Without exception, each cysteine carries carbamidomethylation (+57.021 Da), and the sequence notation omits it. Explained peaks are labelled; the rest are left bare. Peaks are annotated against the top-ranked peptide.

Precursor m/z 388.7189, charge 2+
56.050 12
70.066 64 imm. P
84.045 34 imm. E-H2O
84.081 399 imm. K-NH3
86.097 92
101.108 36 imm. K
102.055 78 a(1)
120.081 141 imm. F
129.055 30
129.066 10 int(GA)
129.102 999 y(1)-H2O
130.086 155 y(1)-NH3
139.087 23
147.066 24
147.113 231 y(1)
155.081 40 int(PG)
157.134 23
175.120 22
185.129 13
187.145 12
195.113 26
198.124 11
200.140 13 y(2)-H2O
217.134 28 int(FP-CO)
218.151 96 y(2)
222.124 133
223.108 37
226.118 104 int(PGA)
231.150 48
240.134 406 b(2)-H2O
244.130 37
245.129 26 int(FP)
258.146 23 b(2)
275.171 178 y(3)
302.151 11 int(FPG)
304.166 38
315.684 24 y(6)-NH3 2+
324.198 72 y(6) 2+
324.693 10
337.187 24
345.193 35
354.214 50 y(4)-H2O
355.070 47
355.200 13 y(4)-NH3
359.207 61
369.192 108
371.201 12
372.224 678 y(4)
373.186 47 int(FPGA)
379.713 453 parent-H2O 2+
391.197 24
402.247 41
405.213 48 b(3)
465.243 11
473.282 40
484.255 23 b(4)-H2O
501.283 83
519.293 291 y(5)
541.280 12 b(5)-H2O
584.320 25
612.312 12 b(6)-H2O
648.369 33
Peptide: EKFPGAK (0.99)
Molecular formula: C36H57N9O10
Calculated mass: 775.4228 Da
Precursor error: +0.5 ppm
Share of listed intensity explained: 81%
Protein: Probable binding protein component of ABC transporter (PA2204, Q9I1R3)
Protein positions: 154-160
Species: Pseudomonas aeruginosa

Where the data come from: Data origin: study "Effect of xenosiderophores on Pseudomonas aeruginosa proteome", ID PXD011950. Sample organism: Pseudomonas aeruginosa PAO1. Sample conditions: strain: PAO1; material: cell lysate; medium: iron-starvation medium. The digestion used trypsin. Acquisition instrument: Q Exactive.